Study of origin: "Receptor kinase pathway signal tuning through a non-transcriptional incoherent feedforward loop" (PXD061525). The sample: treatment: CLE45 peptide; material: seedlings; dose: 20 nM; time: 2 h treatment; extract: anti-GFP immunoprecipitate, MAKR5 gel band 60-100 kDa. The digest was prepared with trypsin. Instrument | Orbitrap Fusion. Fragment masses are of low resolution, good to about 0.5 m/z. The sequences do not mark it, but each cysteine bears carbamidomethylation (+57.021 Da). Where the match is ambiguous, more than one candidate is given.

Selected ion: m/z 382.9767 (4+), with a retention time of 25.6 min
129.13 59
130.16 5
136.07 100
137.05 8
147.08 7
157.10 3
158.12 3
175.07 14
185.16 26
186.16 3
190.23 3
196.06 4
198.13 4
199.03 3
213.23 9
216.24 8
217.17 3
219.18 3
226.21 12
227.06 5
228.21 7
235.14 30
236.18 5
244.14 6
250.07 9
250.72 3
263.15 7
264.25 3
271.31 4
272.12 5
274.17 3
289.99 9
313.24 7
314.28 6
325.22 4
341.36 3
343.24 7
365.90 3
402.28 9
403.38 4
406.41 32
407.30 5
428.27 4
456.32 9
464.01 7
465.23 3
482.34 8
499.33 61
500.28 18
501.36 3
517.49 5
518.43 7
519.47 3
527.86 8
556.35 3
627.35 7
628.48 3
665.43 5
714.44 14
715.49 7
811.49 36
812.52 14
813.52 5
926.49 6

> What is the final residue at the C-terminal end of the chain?
Arginine, written R.

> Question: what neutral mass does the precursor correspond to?
1527.878 Da, where the mass equals 4 times (m/z − 1.00728).

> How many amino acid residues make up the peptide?
Residue count: 13.

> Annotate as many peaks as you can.
175.07 [y1]; 274.17 [y2]; 402.28 [y3]; 499.33 [y4]; 250.07 [y4++]; 627.35 [y5]; 714.44 [y6]; 811.49 [y7]; 406.41 [y7++]; 926.49 [y8]; 527.86 [y9++]; 456.32 [y12+++]; 263.15 [b2]; 157.10 [y1-H2O]; 235.14 [a2]; 136.07 [imm. Y]; 500.28 [y4 13C]; 715.49 [y6 13C]; 812.52 [y7 13C]

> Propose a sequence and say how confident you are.
YVLVKDPSKPQVR (0.99)

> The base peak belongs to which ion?
m/z 136.07 is labelled imm. Y, which refers to the immonium ion of tyrosine.

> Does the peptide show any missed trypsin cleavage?
1 found, after K5.

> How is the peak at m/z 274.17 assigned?
m/z 274.17 is due to y2, that is, the last 2 residues (VR), charge 1+.

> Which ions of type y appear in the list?
y1, y2, y3, y4, y5, y6, y7, y8, y9 and y12.